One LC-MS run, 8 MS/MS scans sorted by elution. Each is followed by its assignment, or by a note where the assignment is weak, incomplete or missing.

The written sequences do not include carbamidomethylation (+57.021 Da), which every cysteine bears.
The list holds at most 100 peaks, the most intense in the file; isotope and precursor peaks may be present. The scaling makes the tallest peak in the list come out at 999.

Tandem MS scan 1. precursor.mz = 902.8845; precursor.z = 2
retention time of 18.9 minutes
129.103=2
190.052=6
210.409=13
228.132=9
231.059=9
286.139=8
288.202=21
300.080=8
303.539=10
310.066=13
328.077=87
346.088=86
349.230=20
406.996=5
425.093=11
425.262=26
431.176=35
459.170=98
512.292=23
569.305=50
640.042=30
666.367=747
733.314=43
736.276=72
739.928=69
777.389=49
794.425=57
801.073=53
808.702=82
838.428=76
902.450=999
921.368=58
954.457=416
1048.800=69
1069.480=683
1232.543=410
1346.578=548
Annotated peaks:
288.202  y2
425.262  y3
512.292  y4
666.367  y6
794.425  y7
954.457  y8
1069.480  y9
1232.543  y10
1346.578  y11
231.059  b2
346.088  b3
459.170  b4
736.276  b6
328.077  b3-H2O
431.176  a4
228.132  int(LN)
Shortlist:
  [+27.9949]-DSDLNYDCQPGSHLR [highly likely, 85%]

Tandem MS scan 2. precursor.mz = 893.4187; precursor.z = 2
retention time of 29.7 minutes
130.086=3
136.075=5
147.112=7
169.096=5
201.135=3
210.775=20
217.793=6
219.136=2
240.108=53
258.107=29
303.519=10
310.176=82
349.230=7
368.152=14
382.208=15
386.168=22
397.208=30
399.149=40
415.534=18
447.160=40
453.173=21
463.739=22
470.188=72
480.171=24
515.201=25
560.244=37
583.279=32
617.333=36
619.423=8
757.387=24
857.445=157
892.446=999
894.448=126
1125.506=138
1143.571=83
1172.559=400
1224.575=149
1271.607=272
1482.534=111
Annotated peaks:
147.112  y1
310.176  y2
857.445  y6
1172.559  y9
1271.607  y10
258.107  b2
386.168  b3
515.201  b4
130.086  y1-NH3
368.152  b3-H2O
136.075  Imm-Y
Shortlist:
  [+27.9949]-TQQEVAEDYRLDYK [highly likely, 85%]

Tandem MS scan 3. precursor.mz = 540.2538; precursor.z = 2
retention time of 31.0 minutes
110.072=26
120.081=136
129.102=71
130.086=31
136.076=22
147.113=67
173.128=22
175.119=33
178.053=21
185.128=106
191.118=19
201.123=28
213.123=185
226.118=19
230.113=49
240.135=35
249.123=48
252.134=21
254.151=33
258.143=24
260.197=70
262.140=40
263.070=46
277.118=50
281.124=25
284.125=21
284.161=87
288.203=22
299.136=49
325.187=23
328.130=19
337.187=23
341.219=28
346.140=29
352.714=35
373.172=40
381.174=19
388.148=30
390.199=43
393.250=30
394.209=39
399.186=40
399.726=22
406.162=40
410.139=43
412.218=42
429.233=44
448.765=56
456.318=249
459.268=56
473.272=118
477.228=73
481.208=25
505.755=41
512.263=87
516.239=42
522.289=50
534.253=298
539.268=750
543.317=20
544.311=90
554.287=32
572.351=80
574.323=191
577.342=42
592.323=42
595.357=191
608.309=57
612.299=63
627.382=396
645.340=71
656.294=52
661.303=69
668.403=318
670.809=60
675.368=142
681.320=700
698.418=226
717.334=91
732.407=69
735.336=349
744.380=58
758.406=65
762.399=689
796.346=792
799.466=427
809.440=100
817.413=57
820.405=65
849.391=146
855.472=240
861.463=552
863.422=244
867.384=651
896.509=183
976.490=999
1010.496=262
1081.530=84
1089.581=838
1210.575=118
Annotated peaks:
147.113  y1
262.140  y2
390.199  y3
477.228  y4
534.253  y5
681.320  y6
796.346  y7
867.384  y8
213.123  b2
284.161  b3
399.186  b4
129.102  y1-H2O
130.086  y1-NH3
373.172  y3-NH3
516.239  y5-H2O
381.174  b4-H2O
185.128  a2
388.148  int(GSQD)
120.081  Imm-F
Shortlist:
  [+27.9949]-AIADFGSQDK [more likely than not, 80%]

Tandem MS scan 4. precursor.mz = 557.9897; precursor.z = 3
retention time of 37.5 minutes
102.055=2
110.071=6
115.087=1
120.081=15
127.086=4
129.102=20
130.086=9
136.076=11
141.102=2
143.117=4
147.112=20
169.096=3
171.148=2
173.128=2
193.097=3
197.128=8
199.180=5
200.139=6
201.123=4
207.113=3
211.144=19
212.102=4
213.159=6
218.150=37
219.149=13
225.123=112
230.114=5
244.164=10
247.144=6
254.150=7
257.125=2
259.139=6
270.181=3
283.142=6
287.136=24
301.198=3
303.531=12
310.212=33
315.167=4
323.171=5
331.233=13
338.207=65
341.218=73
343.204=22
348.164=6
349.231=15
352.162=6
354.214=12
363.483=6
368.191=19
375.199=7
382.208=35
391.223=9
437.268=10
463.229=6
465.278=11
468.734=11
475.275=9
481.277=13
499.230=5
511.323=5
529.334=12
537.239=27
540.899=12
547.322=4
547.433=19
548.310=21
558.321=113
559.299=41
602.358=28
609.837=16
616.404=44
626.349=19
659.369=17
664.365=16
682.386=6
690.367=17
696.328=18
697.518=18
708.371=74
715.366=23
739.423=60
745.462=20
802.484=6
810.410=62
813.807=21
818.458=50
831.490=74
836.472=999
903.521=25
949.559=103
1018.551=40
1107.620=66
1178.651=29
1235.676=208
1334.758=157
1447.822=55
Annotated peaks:
147.112  y1
218.150  y2
602.358  y5
739.423  y6
949.559  y8
475.275  y8 2+
1107.620  y10
1178.651  y11
1235.676  y12
1334.758  y13
1447.822  y14
225.123  b2
338.207  b3
437.268  b4
836.472  b9
129.102  y1-H2O
130.086  y1-NH3
200.139  y2-H2O
201.123  y2-NH3
818.458  y7-H2O
609.837  y12-NH3 2+
659.369  y13-NH3 2+
207.113  b2-H2O
547.322  b6-H2O
197.128  a2
310.212  a3
211.144  int(PL)
212.102  int(AGT-H2O)
213.159  int(LV)
230.114  int(AGT)
270.181  int(LVG)
287.136  int(GAGT)
341.218  int(LVGA)
690.367  int(PHRVEA)
102.055  Imm-E
110.071  Imm-H
Shortlist:
  [+27.9949]-VPLVGAGTIPHRVEAK [more likely than not, 80%]

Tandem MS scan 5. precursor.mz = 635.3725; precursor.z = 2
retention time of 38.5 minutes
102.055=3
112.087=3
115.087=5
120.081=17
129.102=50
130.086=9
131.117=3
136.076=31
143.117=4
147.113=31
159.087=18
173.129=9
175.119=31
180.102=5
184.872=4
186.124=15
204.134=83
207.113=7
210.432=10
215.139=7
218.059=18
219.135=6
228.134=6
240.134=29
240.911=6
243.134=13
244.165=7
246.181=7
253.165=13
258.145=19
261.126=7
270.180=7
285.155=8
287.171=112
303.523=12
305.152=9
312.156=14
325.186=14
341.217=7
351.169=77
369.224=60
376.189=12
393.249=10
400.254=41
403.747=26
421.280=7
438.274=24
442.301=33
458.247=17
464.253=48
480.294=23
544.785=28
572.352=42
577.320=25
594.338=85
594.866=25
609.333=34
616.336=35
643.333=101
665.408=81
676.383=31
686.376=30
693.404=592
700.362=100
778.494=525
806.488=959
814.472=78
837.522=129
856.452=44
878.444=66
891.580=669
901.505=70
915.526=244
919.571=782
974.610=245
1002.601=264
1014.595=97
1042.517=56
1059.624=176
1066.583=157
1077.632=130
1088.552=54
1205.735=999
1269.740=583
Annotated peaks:
147.113  y1
204.134  y2
351.169  y3
464.253  y4
369.224  b3
594.338  b6
693.404  b7
806.488  b8
403.747  b8 2+
919.571  b9
129.102  y1-H2O
130.086  y1-NH3
186.124  y2-H2O
287.171  y3-CH4SO
400.254  y4-CH4SO
837.522  y9-CH4SO
676.383  b7-NH3
1059.624  b11-CH4SO
665.408  a7
778.494  a8
891.580  a9
1269.740  p
228.134  int(GAV)
325.186  int(PGAV)
341.217  int(GAVI)
438.274  int(PGAVI)
112.087  Imm-R-NH3
Shortlist:
  [+27.9949]-ALRPGAVILM[+15.9949]GK [more likely than not, 65%]

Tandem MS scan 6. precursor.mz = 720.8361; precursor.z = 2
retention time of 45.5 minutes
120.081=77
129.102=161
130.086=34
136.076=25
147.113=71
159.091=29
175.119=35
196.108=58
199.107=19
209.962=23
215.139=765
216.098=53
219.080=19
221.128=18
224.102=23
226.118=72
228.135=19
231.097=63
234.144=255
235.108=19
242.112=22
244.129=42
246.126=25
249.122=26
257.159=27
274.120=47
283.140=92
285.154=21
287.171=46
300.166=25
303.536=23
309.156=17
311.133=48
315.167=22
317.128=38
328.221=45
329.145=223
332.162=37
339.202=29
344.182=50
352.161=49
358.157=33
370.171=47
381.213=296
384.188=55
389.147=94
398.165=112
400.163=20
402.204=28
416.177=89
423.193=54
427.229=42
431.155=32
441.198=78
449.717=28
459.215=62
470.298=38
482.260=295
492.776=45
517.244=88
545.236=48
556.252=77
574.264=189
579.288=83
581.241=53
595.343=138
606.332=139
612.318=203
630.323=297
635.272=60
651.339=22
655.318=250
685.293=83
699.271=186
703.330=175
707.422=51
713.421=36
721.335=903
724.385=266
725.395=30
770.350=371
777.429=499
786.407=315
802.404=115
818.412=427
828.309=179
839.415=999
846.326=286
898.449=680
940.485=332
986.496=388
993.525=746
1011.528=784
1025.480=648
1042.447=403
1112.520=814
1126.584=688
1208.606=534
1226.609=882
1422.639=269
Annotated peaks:
147.113  y1
234.144  y2
381.213  y3
482.260  y4
595.343  y5
724.385  y6
839.415  y7
1112.520  y9
329.145  b3
416.177  b4
846.326  b7
130.086  y1-NH3
196.108  b2-H2O
311.133  b3-H2O
398.165  b4-H2O
699.271  b6-H2O
828.309  b7-H2O
1042.447  b9-H2O
129.102  a1
344.182  int(ELT)
389.147  int(DSW)
431.155  int(WDE)
120.081  Imm-F
159.091  Imm-W
Shortlist:
  [+27.9949]-KGDSWDELTFSK [more likely than not, 75%]
  K[+27.9949]GDSWDELTFSK [less likely, 10%]
The site of the modification is ambiguous.

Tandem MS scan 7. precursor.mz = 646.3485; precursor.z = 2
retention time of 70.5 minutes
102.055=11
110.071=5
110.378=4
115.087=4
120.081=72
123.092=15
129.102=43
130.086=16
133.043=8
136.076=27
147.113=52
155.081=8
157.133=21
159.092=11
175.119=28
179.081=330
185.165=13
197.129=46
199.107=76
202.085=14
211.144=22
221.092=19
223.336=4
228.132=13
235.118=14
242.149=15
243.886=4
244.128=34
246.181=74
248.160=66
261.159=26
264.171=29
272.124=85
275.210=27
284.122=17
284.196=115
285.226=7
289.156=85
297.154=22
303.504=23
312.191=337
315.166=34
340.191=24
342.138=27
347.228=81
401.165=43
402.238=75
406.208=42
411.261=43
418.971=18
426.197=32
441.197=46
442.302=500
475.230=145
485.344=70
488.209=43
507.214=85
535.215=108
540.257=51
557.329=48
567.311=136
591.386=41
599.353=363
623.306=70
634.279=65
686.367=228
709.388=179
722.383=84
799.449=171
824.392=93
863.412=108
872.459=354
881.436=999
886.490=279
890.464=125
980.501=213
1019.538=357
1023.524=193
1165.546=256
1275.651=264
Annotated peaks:
147.113  y1
248.160  y2
347.228  y3
567.311  y5
709.388  y7
881.436  y9
980.501  y10
199.107  b2
312.191  b3
411.261  b4
129.102  y1-H2O
130.086  y1-NH3
284.196  a3
272.124  int(VGD)
136.076  Imm-Y
Shortlist:
  [+27.9949]-VALVGDAAGYVTK [highly likely, 85%]

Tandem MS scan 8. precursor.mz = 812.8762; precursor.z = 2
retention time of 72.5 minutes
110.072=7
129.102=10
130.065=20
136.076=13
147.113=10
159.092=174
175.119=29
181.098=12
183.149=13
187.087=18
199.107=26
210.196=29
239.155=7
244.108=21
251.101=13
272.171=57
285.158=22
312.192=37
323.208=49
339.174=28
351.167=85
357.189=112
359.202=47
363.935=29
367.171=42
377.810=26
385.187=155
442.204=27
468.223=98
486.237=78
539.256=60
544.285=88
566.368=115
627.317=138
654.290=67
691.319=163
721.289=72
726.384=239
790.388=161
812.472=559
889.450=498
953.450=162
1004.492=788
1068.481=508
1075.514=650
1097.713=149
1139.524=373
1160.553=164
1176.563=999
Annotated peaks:
175.119  y1
272.171  y2
359.202  y3
544.285  y5
691.319  y6
790.388  y7
953.450  y8
1068.481  y9
1139.524  y10
199.107  b2
385.187  b3
486.237  b4
627.317  y6-CH4SO
726.384  y7-CH4SO
889.450  y8-CH4SO
1075.514  y10-CH4SO
1176.563  y11-CH4SO
181.098  b2-H2O
468.223  b4-H2O
539.256  b5-H2O
654.290  b6-H2O
357.189  a3
136.076  Imm-Y
159.092  Imm-W
Shortlist:
  [+27.9949]-LGWTADYVM[+15.9949]ANSPR [more likely than not, 80%]

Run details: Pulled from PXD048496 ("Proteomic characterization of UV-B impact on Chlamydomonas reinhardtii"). Biological source: Chlamydomonas reinhardtii. Sample details: material: cells, membrane-enriched pellet; treatment: control (UV-B blocked); time: 16 h; medium: High Salt Medium. Cleaved with trypsin. The mass spectrometer was Q Exactive HF.